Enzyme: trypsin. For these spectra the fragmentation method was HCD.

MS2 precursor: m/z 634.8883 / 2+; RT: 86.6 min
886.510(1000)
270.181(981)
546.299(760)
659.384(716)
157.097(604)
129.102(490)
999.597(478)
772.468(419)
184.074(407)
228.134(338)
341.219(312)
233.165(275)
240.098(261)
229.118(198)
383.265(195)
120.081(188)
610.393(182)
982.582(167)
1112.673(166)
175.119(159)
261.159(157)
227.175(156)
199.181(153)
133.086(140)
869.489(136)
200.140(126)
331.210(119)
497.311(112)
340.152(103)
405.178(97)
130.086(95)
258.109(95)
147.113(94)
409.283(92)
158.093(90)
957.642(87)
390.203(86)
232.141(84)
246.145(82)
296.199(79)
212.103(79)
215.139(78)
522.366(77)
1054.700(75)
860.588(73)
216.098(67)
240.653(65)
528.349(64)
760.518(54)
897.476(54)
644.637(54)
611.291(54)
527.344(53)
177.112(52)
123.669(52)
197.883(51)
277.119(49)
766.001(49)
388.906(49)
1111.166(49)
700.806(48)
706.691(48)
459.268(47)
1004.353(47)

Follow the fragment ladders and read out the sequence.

The precursor at m/z 634.8883, charge 2+, has a neutral mass of 1267.762 Da.

Reading from the C-terminal end, the y series starts at water plus a proton (19.018):
y1 175.119: +156.101 = R
y2 232.141: +57.022 = G
y3 331.210: +99.069 = V
y4 459.268: +128.058 = Q
y5 546.299: +87.031 = S
y6 659.384: +113.085 = L/I
y7 772.468: +113.084 = L/I
y8 886.510: +114.042 = N
y9 999.597: +113.087 = L/I
y10 1112.673: +113.076 = L/I
Last y ion to whole peptide (MH+): 156.10 = a gap, perhaps R, or G + V

b series, N-terminal end first, starting from the mass of a proton (1.007):
b ion 157.097: +156.090 = a gap, perhaps R, or G + V
b ion 270.181: +113.084 = L/I
b ion 383.265: +113.084 = L/I
b ion 497.311: +114.046 = N
b ion 610.393: +113.082 = L/I

From these steps alone: [156.090 Da]LLNLLSQVGR. I and L are not distinguished.

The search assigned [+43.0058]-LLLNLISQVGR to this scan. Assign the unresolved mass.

The gap of 156.090 is [+43.0058]-L, calculated 156.090.
Calculated mass 1267.761 Da; observed 1267.762 Da.

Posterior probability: 0.99
Interpreted peaks: 129.102: a1; 157.097: b1; 158.093: y1-NH3; 175.119: y1; 199.181: LL-CO internal; 200.140: LN-CO internal; 216.098: SQ internal; 227.175: LL internal; 228.134: LN internal; 232.141: y2; 270.181: b2; 331.210: y3; 341.219: LLN internal; 383.265: b3; 459.268: y4; 497.311: b4; 546.299: y5; 610.393: b5; 659.384: y6; 772.468: y7; 869.489: y8-NH3; 886.510: y8; 999.597: y9; 1112.673: y10